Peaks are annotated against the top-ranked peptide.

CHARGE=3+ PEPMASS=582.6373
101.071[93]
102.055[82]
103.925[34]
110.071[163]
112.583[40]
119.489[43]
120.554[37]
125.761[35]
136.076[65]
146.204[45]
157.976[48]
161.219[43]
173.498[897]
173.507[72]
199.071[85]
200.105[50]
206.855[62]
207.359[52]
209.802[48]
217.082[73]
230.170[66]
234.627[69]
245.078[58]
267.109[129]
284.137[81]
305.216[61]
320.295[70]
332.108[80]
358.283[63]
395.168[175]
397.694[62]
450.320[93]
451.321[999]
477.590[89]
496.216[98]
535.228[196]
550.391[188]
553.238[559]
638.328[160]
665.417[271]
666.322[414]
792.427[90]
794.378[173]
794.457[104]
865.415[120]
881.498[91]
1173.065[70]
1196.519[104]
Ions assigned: 451.321 (y_1 +K(tmtpro)), 550.391 (y_2 +V), 665.417 (y_3 +D), 794.457 (y_4 +E), 881.498 (y_5 +S), 267.109 (b_2 +(ac)-SH), 395.168 (b_3 +Q), 496.216 (b_4 +T), 553.238 (b_5 +G), 666.322 (b_6 +I), 794.378 (b_7 +Q), 397.694 (b_7(2+)), 865.415 (b_8 +A), 1196.519 (b_11 +SED), 535.228 (b_5-18), 102.055 (a_1), 638.328 (a_6), 199.071 (internal SE-18), 200.105 (internal QA), 217.082 (internal SE), 245.078 (internal ED), 332.108 (internal SED), 101.071 (Q immonium), 110.071 (H immonium), 305.216 (cleaved tag)
Ranking:
1) (ac)-SHQTGIQASEDVK(tmtpro) (99%)
Elemental formula: C67[13C]7H121N19[15N]2O27
Monoisotopic mass: 1744.8916 Da
Share of listed intensity explained: 67%
Precursor neutral mass: 1744.890 Da
Residues whose order the peaks leave open: S1-H2

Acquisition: This sample is of Mus musculus origin. The peptides result from digestion with trypsin. Precursors were fragmented using HCD; instrument: Orbitrap Fusion.